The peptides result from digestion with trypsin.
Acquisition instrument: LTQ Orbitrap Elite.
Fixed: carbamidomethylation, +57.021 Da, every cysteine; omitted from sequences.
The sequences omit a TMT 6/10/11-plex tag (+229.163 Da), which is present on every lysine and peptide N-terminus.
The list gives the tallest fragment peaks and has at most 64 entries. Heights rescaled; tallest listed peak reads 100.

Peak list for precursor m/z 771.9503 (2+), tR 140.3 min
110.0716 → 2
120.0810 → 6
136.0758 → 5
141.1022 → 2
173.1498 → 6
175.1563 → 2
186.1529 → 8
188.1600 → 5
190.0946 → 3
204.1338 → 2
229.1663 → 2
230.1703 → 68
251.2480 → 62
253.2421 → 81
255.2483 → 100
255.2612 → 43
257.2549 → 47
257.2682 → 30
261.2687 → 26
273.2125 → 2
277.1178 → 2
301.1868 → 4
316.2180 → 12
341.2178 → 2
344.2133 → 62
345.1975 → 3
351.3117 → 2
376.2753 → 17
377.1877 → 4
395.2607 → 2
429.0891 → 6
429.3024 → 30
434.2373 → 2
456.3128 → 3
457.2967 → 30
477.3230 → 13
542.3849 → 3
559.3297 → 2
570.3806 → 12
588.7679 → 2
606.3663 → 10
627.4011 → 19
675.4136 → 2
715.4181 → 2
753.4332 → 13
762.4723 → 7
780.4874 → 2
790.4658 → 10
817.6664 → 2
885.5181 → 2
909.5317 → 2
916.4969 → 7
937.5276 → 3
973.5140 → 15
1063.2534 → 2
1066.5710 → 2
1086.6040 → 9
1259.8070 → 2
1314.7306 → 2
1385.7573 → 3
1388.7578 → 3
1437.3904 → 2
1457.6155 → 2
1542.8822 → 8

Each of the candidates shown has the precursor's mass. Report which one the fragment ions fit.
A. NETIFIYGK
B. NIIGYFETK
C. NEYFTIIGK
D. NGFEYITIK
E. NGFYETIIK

Choose B, NIIGYFETK.

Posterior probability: 99%
Assigned peaks:
230.1703 tag ion
344.2133 b1
457.2967 b2
429.3024 a2
627.4011 b4
376.2753 y1
973.5140 y6
477.3230 y2
753.4332 y4
316.2180 a1
570.3806 b3
790.4658 b5
606.3663 y3
1086.6040 y7
1542.8822 p
762.4723 a5
916.4969 y5
120.0810 imm. F
136.0758 imm. Y
937.5276 b6
542.3849 a3
1066.5710 b7